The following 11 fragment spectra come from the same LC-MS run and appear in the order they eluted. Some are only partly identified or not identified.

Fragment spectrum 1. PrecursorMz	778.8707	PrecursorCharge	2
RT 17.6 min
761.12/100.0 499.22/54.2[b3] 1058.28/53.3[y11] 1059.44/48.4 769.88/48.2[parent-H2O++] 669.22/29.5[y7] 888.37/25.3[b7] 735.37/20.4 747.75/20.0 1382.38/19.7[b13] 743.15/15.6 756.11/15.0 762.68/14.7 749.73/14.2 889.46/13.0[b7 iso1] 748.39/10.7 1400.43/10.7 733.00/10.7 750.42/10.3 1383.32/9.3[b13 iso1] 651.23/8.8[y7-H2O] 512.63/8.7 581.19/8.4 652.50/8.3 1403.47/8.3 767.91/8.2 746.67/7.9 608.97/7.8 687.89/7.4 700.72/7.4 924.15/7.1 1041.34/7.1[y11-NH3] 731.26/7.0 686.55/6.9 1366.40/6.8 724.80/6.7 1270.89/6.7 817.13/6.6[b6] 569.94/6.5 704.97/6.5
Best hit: [+229.1629]-GPDAC[+57.0215]SAPPGGADR
Estimated confidence: 90%
Modifications: a TMT 6/10/11-plex tag on the N-terminus and carbamidomethylation on C5; Elemental formula: C60[13C]4H102N19[15N]O23S

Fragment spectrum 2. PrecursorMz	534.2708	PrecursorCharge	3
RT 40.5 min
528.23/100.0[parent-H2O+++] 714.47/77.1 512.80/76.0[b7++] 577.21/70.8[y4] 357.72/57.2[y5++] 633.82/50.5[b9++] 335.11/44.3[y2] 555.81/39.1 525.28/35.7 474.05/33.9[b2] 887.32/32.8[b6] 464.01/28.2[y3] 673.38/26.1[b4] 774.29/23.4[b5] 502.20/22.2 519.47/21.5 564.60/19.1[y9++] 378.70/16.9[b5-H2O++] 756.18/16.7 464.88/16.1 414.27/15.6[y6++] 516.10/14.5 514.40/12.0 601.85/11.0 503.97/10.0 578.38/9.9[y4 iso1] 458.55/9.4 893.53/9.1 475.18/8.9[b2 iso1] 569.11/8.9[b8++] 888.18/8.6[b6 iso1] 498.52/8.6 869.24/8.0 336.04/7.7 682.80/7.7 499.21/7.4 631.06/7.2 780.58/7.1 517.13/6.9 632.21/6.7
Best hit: [+229.1629]-EDQATLHLEC[+57.0215]R
Estimated confidence: 99%
Modifications: a TMT 6/10/11-plex tag on the N-terminus and carbamidomethylation on C10; Elemental formula: C63[13C]4H110N19[15N]O23S

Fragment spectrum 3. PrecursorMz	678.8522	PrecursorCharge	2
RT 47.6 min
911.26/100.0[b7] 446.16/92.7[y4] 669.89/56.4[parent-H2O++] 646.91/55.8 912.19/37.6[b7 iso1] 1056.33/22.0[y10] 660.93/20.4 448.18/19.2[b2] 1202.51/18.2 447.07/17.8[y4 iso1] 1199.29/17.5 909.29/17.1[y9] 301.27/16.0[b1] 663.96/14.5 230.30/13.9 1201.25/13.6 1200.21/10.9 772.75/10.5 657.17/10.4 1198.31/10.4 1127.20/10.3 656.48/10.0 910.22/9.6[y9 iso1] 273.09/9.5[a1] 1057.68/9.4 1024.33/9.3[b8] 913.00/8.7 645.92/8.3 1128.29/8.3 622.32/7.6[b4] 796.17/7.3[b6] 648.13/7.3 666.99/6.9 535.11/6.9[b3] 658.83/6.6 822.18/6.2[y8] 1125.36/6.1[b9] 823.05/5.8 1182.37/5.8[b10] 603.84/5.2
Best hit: [+229.1629]-AFSSSSDLTGR
Estimated confidence: 99%
Modifications: a TMT 6/10/11-plex tag on the N-terminus; Elemental formula: C54[13C]4H94N15[15N]O21

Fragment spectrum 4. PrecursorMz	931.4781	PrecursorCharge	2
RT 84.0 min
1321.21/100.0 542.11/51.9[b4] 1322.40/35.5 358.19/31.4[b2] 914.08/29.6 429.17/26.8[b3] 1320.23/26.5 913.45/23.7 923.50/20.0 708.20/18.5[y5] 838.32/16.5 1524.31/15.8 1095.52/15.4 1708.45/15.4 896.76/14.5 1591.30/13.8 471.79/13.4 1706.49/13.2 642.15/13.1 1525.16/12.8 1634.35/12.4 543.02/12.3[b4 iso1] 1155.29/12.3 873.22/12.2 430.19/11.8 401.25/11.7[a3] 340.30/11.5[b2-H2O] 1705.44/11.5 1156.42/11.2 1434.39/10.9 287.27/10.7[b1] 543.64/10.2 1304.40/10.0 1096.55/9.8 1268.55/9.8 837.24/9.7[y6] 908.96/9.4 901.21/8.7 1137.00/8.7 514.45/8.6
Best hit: [+229.1629]-GAALPEQEELQEYR
Estimated confidence: 99%
Modifications: a TMT 6/10/11-plex tag on the N-terminus; Elemental formula: C78[13C]4H129N20[15N]O28

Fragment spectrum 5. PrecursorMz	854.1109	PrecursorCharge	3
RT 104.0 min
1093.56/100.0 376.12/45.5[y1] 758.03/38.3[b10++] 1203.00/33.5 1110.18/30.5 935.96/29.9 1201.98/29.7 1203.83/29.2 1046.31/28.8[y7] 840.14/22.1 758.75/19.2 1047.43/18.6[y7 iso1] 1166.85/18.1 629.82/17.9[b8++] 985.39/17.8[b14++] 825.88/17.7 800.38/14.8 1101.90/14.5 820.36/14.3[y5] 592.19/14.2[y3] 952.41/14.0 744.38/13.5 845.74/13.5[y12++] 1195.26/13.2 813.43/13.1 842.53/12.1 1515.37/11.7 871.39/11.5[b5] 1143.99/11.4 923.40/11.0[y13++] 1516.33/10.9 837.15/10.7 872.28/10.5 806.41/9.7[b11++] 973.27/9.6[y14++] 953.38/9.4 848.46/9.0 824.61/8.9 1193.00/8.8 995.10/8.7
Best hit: [+229.1629]-LC[+57.0215]IVRPC[+57.0215]EQEPEEVTDK[+229.1629]
Estimated confidence: 99%
Modifications: a TMT 6/10/11-plex tag on the N-terminus, carbamidomethylation on C2, carbamidomethylation on C7 and a TMT 6/10/11-plex tag on K17; Elemental formula: C103[13C]8H184N26[15N]2O36S2

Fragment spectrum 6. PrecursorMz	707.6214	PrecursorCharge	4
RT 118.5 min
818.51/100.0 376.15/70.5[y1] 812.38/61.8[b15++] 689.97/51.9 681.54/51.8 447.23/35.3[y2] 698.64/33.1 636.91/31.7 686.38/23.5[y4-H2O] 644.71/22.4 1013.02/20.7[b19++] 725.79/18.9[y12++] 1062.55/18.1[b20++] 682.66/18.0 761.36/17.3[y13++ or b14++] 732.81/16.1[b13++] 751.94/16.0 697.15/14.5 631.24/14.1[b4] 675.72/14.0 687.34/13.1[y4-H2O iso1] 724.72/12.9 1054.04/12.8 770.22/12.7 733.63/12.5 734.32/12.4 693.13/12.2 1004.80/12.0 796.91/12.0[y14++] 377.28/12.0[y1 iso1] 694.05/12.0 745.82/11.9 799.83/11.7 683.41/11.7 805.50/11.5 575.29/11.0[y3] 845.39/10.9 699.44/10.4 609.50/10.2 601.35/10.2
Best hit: [+229.1629]-QTTAPATM[+15.9949]STAASGTTMGLVEQAK[+229.1629]
Estimated confidence: 65%
Alternative assignments: [+229.1629]-QTTAPATMSTAASGTTM[+15.9949]GLVEQAK[+229.1629] (confidence 25%)
Positional isomers that this scan does not fully resolve.

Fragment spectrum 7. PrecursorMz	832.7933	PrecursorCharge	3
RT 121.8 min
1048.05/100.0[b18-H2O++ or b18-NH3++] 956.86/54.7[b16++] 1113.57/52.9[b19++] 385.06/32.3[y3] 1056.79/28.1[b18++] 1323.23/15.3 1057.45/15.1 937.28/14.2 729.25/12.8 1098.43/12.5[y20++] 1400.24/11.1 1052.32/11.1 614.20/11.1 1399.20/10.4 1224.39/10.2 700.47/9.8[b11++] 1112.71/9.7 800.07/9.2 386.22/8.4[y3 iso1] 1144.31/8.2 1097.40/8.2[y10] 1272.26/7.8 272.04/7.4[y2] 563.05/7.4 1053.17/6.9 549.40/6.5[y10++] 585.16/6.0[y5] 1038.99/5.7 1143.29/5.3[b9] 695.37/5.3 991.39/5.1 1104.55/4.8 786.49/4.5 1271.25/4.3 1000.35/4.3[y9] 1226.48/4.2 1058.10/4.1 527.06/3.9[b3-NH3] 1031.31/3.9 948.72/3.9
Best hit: [+229.1629]-AENIQSGTLQQPTSQVSLLPR
Estimated confidence: 90%
Modifications: a TMT 6/10/11-plex tag on the N-terminus; Elemental formula: C104[13C]4H183N30[15N]O36

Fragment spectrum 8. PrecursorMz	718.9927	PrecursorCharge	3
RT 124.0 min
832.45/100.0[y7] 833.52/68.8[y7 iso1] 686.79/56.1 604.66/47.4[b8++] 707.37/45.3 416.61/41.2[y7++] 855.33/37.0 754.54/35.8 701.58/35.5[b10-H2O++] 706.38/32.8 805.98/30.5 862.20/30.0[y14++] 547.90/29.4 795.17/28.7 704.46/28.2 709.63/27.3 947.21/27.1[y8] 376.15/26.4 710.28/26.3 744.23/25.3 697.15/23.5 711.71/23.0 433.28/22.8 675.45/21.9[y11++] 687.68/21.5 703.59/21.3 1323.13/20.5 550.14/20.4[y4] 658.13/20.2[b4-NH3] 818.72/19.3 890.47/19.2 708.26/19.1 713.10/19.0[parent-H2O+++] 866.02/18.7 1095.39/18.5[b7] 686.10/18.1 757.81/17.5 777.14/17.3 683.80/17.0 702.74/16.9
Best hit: [+229.1629]-SDNEMC[+57.0215]ELDPGQFIDR
Estimated confidence: 90%
Modifications: a TMT 6/10/11-plex tag on the N-terminus and carbamidomethylation on C6; Elemental formula: C86[13C]4H140N23[15N]O33S2

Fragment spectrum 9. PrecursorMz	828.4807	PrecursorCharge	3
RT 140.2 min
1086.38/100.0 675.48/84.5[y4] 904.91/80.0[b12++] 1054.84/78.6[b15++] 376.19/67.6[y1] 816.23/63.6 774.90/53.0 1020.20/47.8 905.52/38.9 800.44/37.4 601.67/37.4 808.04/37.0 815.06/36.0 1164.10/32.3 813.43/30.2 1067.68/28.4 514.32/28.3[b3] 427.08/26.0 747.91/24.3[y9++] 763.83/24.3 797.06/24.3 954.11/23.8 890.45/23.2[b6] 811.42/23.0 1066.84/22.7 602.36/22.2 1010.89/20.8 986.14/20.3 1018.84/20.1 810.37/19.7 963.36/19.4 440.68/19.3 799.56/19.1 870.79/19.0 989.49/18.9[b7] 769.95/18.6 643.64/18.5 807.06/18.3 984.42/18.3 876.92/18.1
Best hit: [+229.1629]-NAVFTQVYEGLK[+229.1629]PSDK[+229.1629]
Estimated confidence: 90%
Modifications: a TMT 6/10/11-plex tag on the N-terminus, a TMT 6/10/11-plex tag on K12 and a TMT 6/10/11-plex tag on K16; Elemental formula: C105[13C]12H186N23[15N]3O32

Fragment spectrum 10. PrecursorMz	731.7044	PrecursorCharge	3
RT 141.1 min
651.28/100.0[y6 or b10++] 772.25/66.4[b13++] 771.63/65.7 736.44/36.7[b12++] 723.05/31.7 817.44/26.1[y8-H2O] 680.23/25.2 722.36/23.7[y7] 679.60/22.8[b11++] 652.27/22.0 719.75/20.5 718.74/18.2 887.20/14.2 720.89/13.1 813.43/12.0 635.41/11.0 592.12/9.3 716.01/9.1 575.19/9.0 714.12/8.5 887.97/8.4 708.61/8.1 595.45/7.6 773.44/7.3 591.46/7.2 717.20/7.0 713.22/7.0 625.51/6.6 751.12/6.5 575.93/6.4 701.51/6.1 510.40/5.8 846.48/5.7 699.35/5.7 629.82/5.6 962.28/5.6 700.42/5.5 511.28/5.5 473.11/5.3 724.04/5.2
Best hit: [+229.1629]-MDGWGGPEELGLAPAPNPR
Estimated confidence: 60%
Alternative assignments: other (confidence 40%)

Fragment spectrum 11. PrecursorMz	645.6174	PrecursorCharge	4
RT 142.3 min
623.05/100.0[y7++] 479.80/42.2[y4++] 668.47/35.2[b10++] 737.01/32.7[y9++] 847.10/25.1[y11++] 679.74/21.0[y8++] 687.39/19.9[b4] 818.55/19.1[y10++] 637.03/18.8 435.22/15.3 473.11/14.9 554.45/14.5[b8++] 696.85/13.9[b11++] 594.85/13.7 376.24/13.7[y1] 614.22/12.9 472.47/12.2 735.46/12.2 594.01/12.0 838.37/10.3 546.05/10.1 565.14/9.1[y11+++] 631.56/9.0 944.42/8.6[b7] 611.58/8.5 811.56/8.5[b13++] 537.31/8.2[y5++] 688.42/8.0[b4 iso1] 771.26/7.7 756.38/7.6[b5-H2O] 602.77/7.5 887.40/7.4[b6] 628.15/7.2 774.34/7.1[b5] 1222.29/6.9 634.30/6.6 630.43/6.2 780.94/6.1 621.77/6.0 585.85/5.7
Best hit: [+229.1629]-AC[+57.0215]LISLGYDIGNDPQK[+229.1629]K[+229.1629]
Estimated confidence: 99%
Modifications: a TMT 6/10/11-plex tag on the N-terminus, carbamidomethylation on C2, a TMT 6/10/11-plex tag on K16 and a TMT 6/10/11-plex tag on K17; Elemental formula: C106[13C]12H194N25[15N]3O33S

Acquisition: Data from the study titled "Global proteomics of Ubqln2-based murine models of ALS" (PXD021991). The study covers Homo sapiens and Mus musculus. The sample: material: hippocampus; tmt channels: Ubqln2 knockout and wild type littermates mixed; method: TMT10-plex SPS-MS3, Orbitrap Fusion; fraction: 5. The digesting enzyme was trypsin. Dissociation method: CID. The fragment scans are low resolution (about ±0.5 m/z).